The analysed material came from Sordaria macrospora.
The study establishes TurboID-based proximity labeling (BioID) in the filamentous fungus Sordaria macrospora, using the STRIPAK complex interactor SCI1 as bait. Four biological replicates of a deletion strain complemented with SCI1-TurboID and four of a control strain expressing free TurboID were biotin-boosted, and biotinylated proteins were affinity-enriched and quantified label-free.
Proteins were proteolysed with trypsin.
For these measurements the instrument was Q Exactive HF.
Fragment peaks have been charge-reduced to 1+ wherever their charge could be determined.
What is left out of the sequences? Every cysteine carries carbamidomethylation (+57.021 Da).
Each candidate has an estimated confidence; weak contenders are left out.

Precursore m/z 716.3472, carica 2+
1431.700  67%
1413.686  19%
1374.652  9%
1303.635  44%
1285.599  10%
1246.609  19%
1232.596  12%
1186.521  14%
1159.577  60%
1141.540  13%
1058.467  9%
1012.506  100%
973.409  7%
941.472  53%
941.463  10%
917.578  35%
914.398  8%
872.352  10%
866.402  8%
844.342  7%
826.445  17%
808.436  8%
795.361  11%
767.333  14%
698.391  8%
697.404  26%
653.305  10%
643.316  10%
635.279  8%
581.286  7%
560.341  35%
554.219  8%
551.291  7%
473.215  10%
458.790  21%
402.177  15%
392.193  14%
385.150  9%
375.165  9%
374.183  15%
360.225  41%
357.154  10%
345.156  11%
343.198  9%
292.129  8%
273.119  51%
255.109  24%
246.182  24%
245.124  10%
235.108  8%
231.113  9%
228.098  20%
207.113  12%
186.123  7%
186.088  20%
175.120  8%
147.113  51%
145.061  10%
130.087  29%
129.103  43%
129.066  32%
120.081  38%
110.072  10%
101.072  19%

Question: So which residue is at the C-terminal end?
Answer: K, that is, lysine.

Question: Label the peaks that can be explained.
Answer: 147.113: y1 +K; 246.182: y2 +V; 360.225: y3 +N; 560.341: y5 +TV; 697.404: y6 +H; 826.445: y7 +E; 941.472: y8 +D; 1012.506: y9 +A; 1159.577: y10 +F; 1246.609: y11 +S; 1303.635: y12 +G; 129.066: b2 +GA; 186.088: b3 +G; 273.119: b4 +S; 872.352: b9; 973.409: b10 +T; 1186.521: b12 +VN; 129.103: y1-H2O; 130.087: y1-NH3; 343.198: y3-NH3; 808.436: y7-H2O; 643.316: y12-H2O²⁺; 255.109: b4-H2O; 402.177: b5-H2O; 473.215: b6-H2O; 101.072: a2; 245.124: a4; 145.061: int(GS); 207.113: int(SF-CO); 235.108: int(SF); 292.129: int(GSF); 110.072: Imm-H; 120.081: Imm-F

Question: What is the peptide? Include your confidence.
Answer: GAGSFADEHTVNVK
Certainty: 0.99